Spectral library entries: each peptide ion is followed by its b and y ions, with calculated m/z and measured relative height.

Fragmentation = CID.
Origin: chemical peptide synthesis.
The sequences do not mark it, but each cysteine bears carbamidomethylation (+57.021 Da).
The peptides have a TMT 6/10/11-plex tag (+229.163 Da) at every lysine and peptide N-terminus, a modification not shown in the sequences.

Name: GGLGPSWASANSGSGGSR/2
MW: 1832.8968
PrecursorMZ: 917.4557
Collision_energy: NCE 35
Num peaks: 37
287.192 13 b1
319.172 1 y3
344.213 37 b2
376.194 7 y4
396.683 1 y9²⁺
457.297 62 b3
463.226 5 y5
475.718 1 y11²⁺
514.319 64 b4
520.247 14 y6
607.279 18 y7
611.371 4 b5
660.800 1 y14²⁺
689.311 3 y15²⁺
698.403 39 b6
721.322 27 y8
774.363 4 y17²⁺
792.359 30 y9
879.391 79 y10
884.483 68 b7
950.429 78 y11
955.520 61 b8
1042.552 37 b9
1113.589 28 b10
1136.508 44 y12
1223.540 13 y13
1227.632 35 b11
1314.664 15 b12
1320.593 79 y14
1371.685 7 b13
1377.614 100 y15
1458.718 10 b14
1490.698 17 y16
1515.739 3 b15
1547.720 18 y17
1572.760 3 b16
1659.792 18 b17

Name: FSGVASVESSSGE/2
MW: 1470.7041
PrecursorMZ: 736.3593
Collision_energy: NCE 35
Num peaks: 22
292.114 14 y3
377.239 9 b1
379.146 10 y4
464.271 5 b2
466.178 38 y5
521.292 5 b3
595.221 71 y6
620.361 72 b4
691.398 48 b5
694.289 29 y7
778.430 29 b6
781.321 29 y8
852.358 29 y9
877.498 100 b7
951.427 3 y10
1006.541 88 b8
1008.448 7 y11
1093.573 33 b9
1095.480 12 y12
1180.605 33 b10
1267.637 7 b11
1324.658 2 b12

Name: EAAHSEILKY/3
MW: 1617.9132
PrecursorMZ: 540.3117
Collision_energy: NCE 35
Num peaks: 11
319.677 20 b4²⁺
363.193 20 b5²⁺
427.714 100 b6²⁺
430.250 2 b2
484.256 95 b7²⁺
501.287 16 b3
638.346 14 b4
652.423 55 y3
765.507 20 y4
894.550 7 y5
981.582 7 y6

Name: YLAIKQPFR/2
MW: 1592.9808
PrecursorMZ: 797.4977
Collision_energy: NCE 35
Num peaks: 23
322.187 1 y2
393.234 77 b1
419.240 36 y3
452.782 4 y5²⁺
506.318 53 b2
509.324 15 y6²⁺
524.352 10 b5²⁺
544.843 17 y7²⁺
547.299 22 y4
577.355 73 b3
588.381 39 b6²⁺
601.385 17 y8²⁺
636.908 6 b7²⁺
690.439 43 b4
710.442 34 b8²⁺
904.557 56 y5
1017.641 78 y6
1047.697 40 b5
1088.678 100 y7
1175.755 45 b6
1201.762 98 y8
1272.808 5 b7
1419.876 53 b8

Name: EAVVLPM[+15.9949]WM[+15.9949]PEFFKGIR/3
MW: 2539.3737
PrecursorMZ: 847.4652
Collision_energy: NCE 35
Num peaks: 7
498.813 20 y6²⁺
529.318 40 b3
611.861 40 y8²⁺
628.387 60 b4
741.471 100 b5
900.462 40 y12²⁺
1222.715 60 y8

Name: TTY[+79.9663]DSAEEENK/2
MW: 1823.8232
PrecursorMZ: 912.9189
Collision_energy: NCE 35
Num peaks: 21
331.218 5 b1
376.276 23 y1
432.266 3 b2
490.319 20 y2
575.775 1 y8²⁺
619.361 22 y3
675.295 4 b3
697.290 3 y9²⁺
747.814 10 y10²⁺
748.404 38 y4
790.322 60 b4
877.354 41 b5
948.391 14 b6
1035.516 100 y7
1077.434 19 b7
1150.542 11 y8
1206.476 15 b8
1335.519 13 b9
1393.572 4 y9
1449.562 7 b10
1494.620 7 y10

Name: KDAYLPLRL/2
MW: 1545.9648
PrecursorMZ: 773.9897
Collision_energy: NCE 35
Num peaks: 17
288.203 1 y2
387.747 1 y6²⁺
401.287 1 y3
468.781 7 b4²⁺
498.340 13 y4
525.323 13 b5²⁺
573.850 7 b6²⁺
587.428 11 b1
611.424 5 y5
630.392 11 b7²⁺
702.455 100 b2
708.442 48 b8²⁺
845.524 85 y7
936.555 15 b4
960.551 10 y8
1049.640 28 b5
1259.776 3 b7

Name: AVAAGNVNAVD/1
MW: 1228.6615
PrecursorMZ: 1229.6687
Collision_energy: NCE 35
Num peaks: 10
400.276 8 b2
471.313 11 b3
542.350 13 b4
599.371 8 b5
713.414 38 b6
812.483 40 b7
926.526 34 b8
929.469 2 y10
997.563 70 b9
1096.631 100 b10

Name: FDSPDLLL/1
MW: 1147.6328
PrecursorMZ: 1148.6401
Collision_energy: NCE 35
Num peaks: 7
377.239 4 b1
492.266 44 b2
579.298 19 b3
676.350 1 b4
791.377 100 b5
904.461 57 b6
1017.545 81 b7